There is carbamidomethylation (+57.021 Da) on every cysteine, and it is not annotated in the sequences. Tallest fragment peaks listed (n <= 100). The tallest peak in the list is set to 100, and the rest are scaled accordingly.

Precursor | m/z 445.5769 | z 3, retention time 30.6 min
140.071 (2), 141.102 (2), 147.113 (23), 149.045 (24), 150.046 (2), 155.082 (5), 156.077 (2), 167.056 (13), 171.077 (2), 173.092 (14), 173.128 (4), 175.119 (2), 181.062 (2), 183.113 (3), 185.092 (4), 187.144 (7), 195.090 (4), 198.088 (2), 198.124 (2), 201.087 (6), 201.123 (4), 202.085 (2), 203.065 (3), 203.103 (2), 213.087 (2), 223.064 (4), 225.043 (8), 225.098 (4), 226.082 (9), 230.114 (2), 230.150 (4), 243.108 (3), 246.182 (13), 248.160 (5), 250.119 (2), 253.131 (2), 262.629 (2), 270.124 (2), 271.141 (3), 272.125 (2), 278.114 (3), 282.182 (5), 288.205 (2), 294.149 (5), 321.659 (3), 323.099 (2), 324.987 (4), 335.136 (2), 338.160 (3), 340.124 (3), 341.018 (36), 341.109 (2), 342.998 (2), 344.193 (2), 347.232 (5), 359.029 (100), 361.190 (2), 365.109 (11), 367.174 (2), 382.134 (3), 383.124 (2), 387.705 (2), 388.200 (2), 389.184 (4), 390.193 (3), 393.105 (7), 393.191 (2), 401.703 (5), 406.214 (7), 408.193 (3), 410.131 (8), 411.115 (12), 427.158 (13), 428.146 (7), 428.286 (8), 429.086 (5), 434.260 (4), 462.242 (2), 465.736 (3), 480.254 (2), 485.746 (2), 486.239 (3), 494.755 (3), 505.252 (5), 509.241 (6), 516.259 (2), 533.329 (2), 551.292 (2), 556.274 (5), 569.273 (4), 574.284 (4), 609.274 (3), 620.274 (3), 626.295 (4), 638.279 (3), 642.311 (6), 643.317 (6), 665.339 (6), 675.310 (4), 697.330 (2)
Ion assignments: y1 +K 147.113, y2 +T 248.160, y3 +V 347.232, y4 +S 434.260, y5 +V 533.329, b2 +HG 195.090, b4 +AT 367.174, b5 +I 480.254, b6 +A 551.292, b7 +N 665.339, b8++ +H 401.703, b10++ +VS 494.755, y2-H2O 230.150, b5-H2O 462.242, b8-NH3++ 393.191, b10-H2O++ 485.746, b10-NH3++ 486.239
Top hit: HGATIANHVSVTK
Confidence: fairly confident
Modified residues: none | Chemical formula: C57H95N19O18 | Calculated monoisotopic mass: 1333.7102 Da | Precursor mass error: -1.0 ppm | Intensity explained: 13% | Cleavages seen: 10 of 12 | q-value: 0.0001 | Neutral mass: 1333.709 Da
Probable second peptide in the scan: KYNYGAETNM(+15.99)K (3+), giving y2 294.149, y3 408.193, y4 509.241, b4 569.273, b5 626.295, y5 638.279, b6 697.330

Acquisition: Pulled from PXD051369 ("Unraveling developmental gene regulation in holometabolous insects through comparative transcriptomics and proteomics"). The sample derives from Bombyx mori. Sample conditions: material: whole animal; time: egg, freshly laid (white); stage: egg. Proteolysis: trypsin. Spectra were acquired by HCD fragmentation; the instrument was Orbitrap Exploris 480.